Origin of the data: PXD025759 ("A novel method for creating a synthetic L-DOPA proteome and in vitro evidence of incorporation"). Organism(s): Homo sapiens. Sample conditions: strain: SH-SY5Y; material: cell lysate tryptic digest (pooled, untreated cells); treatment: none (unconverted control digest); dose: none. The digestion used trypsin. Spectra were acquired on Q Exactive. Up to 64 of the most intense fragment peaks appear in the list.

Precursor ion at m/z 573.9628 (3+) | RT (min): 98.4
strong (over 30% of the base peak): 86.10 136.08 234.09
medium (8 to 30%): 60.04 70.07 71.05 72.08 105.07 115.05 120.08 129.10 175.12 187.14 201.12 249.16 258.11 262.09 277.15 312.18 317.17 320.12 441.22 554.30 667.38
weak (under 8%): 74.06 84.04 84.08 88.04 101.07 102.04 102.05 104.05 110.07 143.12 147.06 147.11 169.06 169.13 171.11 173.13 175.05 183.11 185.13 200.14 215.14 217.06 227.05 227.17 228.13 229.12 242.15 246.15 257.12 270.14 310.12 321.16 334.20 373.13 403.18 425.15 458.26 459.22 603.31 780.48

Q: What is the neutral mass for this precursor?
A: M = (m/z − 1.00728) × 3 = 1718.867 Da.

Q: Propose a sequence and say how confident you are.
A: SC[Propionamide]YLSSLDLLLEHR
Confidence in the match: very strong
Other possibilities: n/a

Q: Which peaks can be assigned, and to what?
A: 60.04 = a1, 84.04 = imm. E-H2O, 86.10 = imm. L/I, 88.04 = imm. D, 102.05 = imm. E, 110.07 = imm. H, 136.08 = imm. Y, 173.13 = internal-LS-CO, 175.12 = y1, 183.11 = internal-LS-H2O, 201.12 = internal-LS, 227.17 = internal-LL, 229.12 = internal-LD, 234.09 = a2, 249.16 = internal-YL-CO, 262.09 = b2, 277.15 = internal-YL, 312.18 = y2, 334.20 = y5++, 403.18 = internal-SSLD, 425.15 = b3, 441.22 = y3, 554.30 = y4, 667.38 = y5, 780.48 = y6

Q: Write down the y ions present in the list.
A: y1, y2, y3, y4, y5 and y6.